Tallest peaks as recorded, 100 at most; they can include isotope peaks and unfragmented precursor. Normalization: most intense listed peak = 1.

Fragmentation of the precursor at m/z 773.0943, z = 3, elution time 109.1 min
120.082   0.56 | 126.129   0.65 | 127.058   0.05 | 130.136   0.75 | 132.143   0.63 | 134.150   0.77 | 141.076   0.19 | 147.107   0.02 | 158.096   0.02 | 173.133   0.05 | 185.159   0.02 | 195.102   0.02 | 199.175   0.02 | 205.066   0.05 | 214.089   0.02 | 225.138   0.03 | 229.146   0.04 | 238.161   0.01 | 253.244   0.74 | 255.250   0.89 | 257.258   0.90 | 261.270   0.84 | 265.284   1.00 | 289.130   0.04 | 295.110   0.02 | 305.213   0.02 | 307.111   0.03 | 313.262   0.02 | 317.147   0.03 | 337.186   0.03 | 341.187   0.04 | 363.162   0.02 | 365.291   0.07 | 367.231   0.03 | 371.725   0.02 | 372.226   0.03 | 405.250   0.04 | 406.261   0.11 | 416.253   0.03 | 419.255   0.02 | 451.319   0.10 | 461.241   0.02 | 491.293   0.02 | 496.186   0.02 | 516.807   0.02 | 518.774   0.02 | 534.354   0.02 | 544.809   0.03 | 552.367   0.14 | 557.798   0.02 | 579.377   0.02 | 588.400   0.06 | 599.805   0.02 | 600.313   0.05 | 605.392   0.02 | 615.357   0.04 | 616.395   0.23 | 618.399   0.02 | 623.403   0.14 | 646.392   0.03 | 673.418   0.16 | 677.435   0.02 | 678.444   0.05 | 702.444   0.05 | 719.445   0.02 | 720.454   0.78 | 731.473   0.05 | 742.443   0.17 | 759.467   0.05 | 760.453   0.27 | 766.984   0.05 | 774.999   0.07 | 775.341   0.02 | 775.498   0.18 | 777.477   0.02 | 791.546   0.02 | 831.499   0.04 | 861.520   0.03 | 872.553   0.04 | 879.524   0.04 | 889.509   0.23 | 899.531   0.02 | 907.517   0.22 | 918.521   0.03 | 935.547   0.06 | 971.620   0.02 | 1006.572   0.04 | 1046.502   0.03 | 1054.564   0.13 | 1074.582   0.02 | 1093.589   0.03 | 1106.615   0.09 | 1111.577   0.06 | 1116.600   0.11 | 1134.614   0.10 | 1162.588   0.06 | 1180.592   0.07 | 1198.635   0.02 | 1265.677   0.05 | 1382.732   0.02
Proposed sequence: (tmtpro)-TPIGSFM(ox)GSLASQPATK(tmtpro) - secure
Mods: a TMTpro tag on the N-terminus, oxidation on M7 and a TMTpro tag on K17 | Chemical formula: C90[13C]14H171N21[15N]4O31S | Theoretical neutral mass: 2316.2645 Da | Precursor mass error: -1.5 ppm | Matched intensity: 50% | Bond coverage: 13 of 16 | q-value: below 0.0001
Annotation: y1 451.319, y2 552.367, y3 623.403, y4 720.454, y6 935.547, y7 1006.572, b1 406.261, b3 616.395, b4 673.418, b5 760.453, b6 907.517, b7 1054.564, b8 1111.577, b11 1382.732, y2-H2O 534.354, y3-H2O 605.392, y4-H2O 702.444, y5-NH3 2+ 416.253, y6-NH3 918.521, b5-H2O 742.443, b6-H2O 889.509, b9-CH4SO 1134.614, b9-H2O 1180.592, a3 588.400, a6 879.524, imm F 120.082, tag ion 305.213, reporter ion 126.129, reporter ion 130.136, reporter ion 132.143, reporter ion 134.150

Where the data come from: The specimen is from Cricetulus griseus. Sample details: run type: fraction series; strain: CHO-K1 GS; material: cells; extract: tryptic peptides, high pH reversed-phase fraction; fraction: fraction 4. The digesting enzyme was trypsin. Run on timsTOF Pro.